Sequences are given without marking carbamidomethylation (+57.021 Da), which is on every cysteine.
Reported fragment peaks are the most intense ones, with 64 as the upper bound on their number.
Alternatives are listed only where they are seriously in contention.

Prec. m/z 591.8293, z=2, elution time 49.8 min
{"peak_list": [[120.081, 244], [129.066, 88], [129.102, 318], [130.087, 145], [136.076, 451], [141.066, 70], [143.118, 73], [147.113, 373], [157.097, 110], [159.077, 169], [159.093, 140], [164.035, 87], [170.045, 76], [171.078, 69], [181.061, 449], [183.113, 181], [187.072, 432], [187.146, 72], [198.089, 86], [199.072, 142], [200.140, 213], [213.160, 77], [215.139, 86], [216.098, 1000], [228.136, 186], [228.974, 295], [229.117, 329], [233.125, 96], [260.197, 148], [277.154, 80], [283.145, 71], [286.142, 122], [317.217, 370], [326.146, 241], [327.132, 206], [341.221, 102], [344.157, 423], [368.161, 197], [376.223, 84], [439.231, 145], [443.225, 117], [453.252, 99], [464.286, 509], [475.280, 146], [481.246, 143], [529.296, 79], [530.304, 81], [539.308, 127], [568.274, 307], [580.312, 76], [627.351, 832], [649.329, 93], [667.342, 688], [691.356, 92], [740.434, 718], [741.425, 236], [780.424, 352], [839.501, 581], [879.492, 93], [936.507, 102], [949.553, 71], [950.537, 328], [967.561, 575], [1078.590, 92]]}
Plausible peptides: {"SQQVIYFGLK": "99%"}
Matched intensity: 61%; Observed mass: 1181.644 Da; Order taken from the database: S1-Q2
Fragment annotation: 147.113 y1; 260.197 y2; 317.217 y3; 464.286 y4; 627.351 y5; 740.434 y6; 839.501 y7; 967.561 y8; 216.098 b2; 344.157 b3; 443.225 b4; 129.102 y1-H2O; 130.087 y1-NH3; 950.537 y8-NH3; 1078.590 y9-NH3; 198.089 b2-H2O; 199.072 b2-NH3; 326.146 b3-H2O; 327.132 b3-NH3; 200.140 QV-CO internal; 213.160 VI internal; 228.136 QV internal; 277.154 IY internal; 341.221 QVI internal; 368.161 YFG internal; 376.223 VIY internal; 481.246 IYFG internal; 120.081 Imm-F; 136.076 Imm-Y
Probable second peptide in the scan: TSHIEVIVGEV, charge 2, m/z 591.82; its peaks: 439.231 b4; 568.274 b5; 667.342 b6; 780.424 b7; 879.492 b8

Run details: Protease: trypsin. Setup: Orbitrap Exploris 480, HCD.